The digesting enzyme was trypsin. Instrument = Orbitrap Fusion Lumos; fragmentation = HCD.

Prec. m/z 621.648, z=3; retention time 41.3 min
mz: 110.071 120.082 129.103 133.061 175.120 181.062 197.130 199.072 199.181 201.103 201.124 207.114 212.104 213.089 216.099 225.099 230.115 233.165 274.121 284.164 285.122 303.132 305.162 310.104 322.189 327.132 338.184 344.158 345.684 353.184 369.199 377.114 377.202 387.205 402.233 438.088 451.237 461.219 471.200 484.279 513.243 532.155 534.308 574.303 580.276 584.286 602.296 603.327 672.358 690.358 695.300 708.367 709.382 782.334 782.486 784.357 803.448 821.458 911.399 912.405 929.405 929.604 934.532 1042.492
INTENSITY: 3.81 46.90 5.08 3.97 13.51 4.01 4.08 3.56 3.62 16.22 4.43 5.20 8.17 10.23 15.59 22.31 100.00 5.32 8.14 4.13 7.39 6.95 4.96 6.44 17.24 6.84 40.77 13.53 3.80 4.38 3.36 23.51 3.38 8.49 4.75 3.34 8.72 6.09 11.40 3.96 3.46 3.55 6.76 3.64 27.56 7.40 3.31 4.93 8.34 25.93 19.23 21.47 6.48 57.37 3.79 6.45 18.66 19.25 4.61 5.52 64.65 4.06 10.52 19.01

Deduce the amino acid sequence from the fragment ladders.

The precursor appears at m/z 621.648 with charge 3+; its neutral mass is 1861.922 Da.

y-ion ladder, read starting at the C-terminus, from H2O plus a proton (19.018):
y1 175.120: +156.102 = R
y2 322.189: +147.069 = F
y3 451.237: +129.048 = E
y4 580.276: +129.039 = E
y5 695.300: +115.024 = D
y6 782.334: +87.034 = S
y7 929.405: +147.071 = F
y8 1042.492: +113.087 = L/I
Remaining mass between the last y ion and MH+: 820.44 = an unresolved gap

For the b series, read from the N-terminus and start from a proton (1.007):
b2 225.099: +224.092 = a gap that could be H + S
b3 338.184: +113.085 = L/I
b5 534.308: +196.124 = a gap that could be P + V
b7 708.367: +174.059 = maybe S + S
b8 821.458: +113.091 = L/I
b9 934.532: +113.074 = L/I

From these steps alone: (224.092 Da)L(196.124 Da)(174.059 Da)LLFSDEEFR. Leu and Ile weigh the same, so both are written L.

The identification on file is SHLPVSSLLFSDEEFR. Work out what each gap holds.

224.092 = SH (calculated 224.091)
196.124 = PV (calculated 196.121)
174.059 = SS (calculated 174.064)
Whole peptide: calculated 1861.921 Da, measured 1861.922.

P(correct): 0.99
Peak identities: 929.405 = y7 | 782.334 = y6 | 120.082 = Imm-F | 338.184 = b3 | 580.276 = y4 | 690.358 = b7-H2O | 225.099 = b2 | 708.367 = b7 | 821.458 = b8 | 695.300 = y5 | 1042.492 = y8 | 803.448 = b8-H2O | 322.189 = y2 | 175.120 = y1 | 934.532 = b9 | 451.237 = y3 | 534.308 = b5 | 305.162 = y2-NH3 | 603.327 = b6-H2O | 402.233 = b8-H2O 2+ | 911.399 = y7-H2O | 201.124 = int. SL | 284.164 = int. PVS | 197.130 = int. PV | 484.279 = int. PVSSL | 110.071 = Imm-H | 345.684 = b7-H2O 2+ | 513.243 = y8-NH3 2+